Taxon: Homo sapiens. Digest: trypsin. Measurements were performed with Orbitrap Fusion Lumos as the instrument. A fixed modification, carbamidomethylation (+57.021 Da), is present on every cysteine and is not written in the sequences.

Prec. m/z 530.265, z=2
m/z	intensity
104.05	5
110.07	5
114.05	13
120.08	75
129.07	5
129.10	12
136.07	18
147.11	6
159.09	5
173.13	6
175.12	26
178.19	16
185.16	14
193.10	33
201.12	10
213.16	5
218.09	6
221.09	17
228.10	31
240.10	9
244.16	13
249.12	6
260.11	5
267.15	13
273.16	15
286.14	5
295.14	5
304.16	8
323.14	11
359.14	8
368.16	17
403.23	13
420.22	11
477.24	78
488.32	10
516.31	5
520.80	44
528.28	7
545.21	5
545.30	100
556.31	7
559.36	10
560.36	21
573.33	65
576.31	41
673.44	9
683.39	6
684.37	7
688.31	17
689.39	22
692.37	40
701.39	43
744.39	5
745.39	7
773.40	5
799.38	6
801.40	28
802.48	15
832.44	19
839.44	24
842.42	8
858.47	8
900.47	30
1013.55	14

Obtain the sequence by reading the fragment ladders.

The precursor sits at m/z 530.265 with charge 2+, so the neutral mass is 1058.515 Da.

With water plus a proton (19.018) as the starting point, the y ladder from the C-terminus reads:
y1 175.12: +156.10 = R
y2 304.16: +129.04 = E
y3 403.23: +99.07 = V
y4 516.31: +113.08 = L/I
y5 573.33: +57.02 = G
y6 701.39: +128.06 = Q
y7 832.44: +131.05 = M
The whole peptide (MH+) lies 227.08 above the last y ion, matching an unassigned stretch

Starting from a proton (1.007), the b series reads from the N-terminus:
b1 114.05: +113.04 = A with the terminal +42.01
b2 228.10: +114.05 = N
b3 359.14: +131.04 = M

Sequence matched: [Acetyl]-ANMQGLVER (theoretical mass 1058.518 Da). The mass differences alone cannot distinguish L from I.

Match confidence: near certain
Labelled peaks: 573.33 y5, 701.39 y6, 228.10 b2, 175.12 y1, 832.44 y7, 403.23 y3, 114.05 b1, 359.14 b3, 304.16 y2, 684.37 y6-NH3, 556.31 y5-NH3, 683.39 y6-H2O, 516.31 y4, 104.05 imm. M